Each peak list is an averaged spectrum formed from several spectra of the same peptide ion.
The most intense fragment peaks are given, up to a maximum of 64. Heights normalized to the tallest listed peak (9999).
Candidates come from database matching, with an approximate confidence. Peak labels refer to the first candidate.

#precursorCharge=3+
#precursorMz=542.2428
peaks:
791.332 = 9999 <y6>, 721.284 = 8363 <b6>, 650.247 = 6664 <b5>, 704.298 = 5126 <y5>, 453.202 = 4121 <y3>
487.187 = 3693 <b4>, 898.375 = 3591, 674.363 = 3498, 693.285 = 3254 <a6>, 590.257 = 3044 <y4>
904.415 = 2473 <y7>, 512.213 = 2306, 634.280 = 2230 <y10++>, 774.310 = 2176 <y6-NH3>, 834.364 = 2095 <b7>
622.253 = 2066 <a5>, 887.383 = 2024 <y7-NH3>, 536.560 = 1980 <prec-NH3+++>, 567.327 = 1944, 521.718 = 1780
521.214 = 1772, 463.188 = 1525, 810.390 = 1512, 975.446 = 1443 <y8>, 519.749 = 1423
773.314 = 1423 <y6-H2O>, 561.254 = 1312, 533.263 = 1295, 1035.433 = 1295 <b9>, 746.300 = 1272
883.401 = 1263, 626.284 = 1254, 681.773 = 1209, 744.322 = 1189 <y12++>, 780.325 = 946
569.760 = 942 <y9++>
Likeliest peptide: HGYEYAISNHYDR, 0.99
Formula: C72H97N21O23
Calculated mass: 1623.7066 Da
Share of listed intensity explained: 70%

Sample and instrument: Organism of origin: Zea mays. Fragmentation method: CID.